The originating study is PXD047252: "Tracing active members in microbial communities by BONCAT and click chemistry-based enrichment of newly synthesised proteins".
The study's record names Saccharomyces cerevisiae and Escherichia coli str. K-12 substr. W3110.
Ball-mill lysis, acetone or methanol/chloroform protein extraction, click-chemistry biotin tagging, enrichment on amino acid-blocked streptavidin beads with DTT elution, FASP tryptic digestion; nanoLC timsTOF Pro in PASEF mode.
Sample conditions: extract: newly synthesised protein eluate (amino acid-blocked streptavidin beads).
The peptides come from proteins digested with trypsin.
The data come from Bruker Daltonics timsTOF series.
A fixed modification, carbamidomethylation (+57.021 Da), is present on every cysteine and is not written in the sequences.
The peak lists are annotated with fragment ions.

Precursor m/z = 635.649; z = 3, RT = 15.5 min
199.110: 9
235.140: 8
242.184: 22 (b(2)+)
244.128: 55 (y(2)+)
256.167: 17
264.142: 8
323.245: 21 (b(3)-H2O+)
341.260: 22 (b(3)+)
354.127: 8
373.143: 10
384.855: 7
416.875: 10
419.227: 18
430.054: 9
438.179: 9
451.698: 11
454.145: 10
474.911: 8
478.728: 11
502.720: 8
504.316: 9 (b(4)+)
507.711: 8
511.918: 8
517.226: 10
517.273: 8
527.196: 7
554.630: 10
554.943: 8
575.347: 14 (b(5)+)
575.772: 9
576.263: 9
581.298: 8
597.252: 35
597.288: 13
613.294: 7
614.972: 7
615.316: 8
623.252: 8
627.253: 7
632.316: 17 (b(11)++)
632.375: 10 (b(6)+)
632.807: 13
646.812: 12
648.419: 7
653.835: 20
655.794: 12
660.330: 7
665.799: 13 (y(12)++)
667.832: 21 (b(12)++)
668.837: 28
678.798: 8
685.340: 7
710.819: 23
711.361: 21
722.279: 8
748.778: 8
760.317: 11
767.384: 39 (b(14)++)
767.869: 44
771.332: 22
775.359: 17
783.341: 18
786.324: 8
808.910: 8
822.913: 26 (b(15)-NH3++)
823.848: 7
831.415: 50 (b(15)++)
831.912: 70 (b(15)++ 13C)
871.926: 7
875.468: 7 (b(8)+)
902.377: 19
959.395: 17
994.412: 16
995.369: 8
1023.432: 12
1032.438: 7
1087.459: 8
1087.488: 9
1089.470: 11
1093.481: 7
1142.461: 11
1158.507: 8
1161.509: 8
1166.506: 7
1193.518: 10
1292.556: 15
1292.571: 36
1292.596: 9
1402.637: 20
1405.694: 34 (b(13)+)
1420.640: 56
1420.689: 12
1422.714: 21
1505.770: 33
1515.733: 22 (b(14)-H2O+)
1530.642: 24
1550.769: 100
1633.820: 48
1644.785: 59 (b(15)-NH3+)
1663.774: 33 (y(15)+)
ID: LKVYAGNEHNHAAQQPQ [99%]
Share of listed intensity explained: 32%
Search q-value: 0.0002
Peptide ends: one end was not made by the enzyme